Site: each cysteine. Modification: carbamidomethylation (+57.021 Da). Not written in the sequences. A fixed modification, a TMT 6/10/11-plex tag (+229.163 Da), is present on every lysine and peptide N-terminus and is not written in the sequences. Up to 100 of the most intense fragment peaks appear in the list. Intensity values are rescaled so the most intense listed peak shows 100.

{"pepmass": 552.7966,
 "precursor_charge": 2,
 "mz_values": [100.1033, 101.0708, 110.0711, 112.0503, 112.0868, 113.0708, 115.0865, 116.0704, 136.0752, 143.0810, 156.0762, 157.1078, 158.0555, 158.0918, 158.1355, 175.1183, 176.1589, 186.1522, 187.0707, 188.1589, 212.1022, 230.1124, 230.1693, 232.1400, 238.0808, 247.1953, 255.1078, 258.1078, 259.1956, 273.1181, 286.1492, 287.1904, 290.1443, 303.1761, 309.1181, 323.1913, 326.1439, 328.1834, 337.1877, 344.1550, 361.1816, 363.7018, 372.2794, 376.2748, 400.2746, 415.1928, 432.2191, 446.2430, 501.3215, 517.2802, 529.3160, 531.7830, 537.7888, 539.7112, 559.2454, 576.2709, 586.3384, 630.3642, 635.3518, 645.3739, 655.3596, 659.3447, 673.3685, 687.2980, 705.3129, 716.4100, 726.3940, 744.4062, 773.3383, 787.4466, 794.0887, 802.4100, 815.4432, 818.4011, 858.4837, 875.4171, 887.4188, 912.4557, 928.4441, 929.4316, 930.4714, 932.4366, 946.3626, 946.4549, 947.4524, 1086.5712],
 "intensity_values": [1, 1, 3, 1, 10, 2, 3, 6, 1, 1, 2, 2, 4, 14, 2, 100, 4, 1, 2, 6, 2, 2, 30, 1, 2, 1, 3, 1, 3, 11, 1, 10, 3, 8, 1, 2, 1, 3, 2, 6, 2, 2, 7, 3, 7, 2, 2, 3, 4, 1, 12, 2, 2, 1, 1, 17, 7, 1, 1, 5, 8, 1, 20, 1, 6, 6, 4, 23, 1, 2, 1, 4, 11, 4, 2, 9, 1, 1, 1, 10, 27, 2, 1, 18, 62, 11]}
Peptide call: GLEGSAADR
Confidence: 99%
Elemental formula: C42[13C]4H78N13[15N]O17
Calculated monoisotopic mass: 1103.5774 Da
Mass error: +1.1 ppm
Matched intensity: 65%
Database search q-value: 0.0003
Protein match: histidine--tRNA ligase (NEMVEDRAFT_v1g185216, A7S3F9)
Precursor neutral mass: 1103.579 Da
Order taken from the database: none
Assigned peaks: 175.1183 y1 | 290.1443 y2 | 361.1816 y3 | 432.2191 y4 | 576.2709 y6 | 705.3129 y7 | 818.4011 y8 | 287.1904 b1 | 400.2746 b2 | 529.3160 b3 | 586.3384 b4 | 673.3685 b5 | 744.4062 b6 | 815.4432 b7 | 930.4714 b8 | 157.1078 y1-H2O | 158.0918 y1-NH3 | 273.1181 y2-NH3 | 344.1550 y3-NH3 | 415.1928 y4-NH3 | 559.2454 y6-NH3 | 687.2980 y7-H2O | 655.3596 b5-H2O | 726.3940 b6-H2O | 912.4557 b8-H2O | 259.1956 a1 | 372.2794 a2 | 501.3215 a3 | 645.3739 a5 | 716.4100 a6 | 787.4466 a7 | 115.0865 internal AA-CO | 143.0810 internal AA | 187.0707 internal EG | 212.1022 internal SAA-H2O | 230.1124 internal SAA | 258.1078 internal AAD | 112.0868 imm R-NH3 | 230.1693 whole tag

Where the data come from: The sample analysed here came from Nematostella vectensis. Conditions of this sample: material: decellularized mesoglea (extracellular matrix). Proteolysis was carried out with trypsin. Instrument for these spectra: Q Exactive.